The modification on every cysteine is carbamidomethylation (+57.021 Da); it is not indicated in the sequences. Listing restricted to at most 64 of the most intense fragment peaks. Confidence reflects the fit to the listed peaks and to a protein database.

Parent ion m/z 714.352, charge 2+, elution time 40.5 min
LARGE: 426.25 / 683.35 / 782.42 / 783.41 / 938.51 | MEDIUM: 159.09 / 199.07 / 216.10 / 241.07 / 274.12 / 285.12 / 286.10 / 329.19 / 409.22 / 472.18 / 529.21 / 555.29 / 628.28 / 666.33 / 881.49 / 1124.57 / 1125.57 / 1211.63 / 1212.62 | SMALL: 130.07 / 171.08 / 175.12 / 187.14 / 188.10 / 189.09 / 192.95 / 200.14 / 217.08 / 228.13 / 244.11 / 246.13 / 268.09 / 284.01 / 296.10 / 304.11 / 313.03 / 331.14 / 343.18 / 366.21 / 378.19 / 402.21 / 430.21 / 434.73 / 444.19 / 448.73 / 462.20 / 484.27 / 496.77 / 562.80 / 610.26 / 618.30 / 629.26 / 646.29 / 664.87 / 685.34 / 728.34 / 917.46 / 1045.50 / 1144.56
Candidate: N[Deamidated]TSWGVVQEPPGR
Reliability: 99%
Molecular formula: C62H94N18O21 | Calculated mass: 1426.6841 Da | Explained intensity: 71% | Backbone bonds with an ion: 10 of 12 | Taxon: Homo sapiens | Observed mass: 1426.689 Da
Labelled peaks:
159.09 immonium W
175.12 y1
189.09 a2
199.07 b2-H2O
200.14 internal VQ-CO
217.08 b2
228.13 internal VQ
244.11 internal WG
246.13 internal SW-CO
274.12 internal SW
286.10 b3-H2O
304.11 b3
329.19 y3
331.14 internal SWG
343.18 internal WGV
409.22 y4-NH3
426.25 y4
430.21 internal SWGV
472.18 b4-H2O
529.21 b5-H2O
555.29 y5
562.80 y10^2
628.28 b6-H2O
629.26 b6-NH3
646.29 b6
666.33 y6-NH3
683.35 y6
782.42 y7
881.49 y8
938.51 y9

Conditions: The material is from Homo sapiens. The digesting enzyme was trypsin. The data were collected using HCD fragmentation.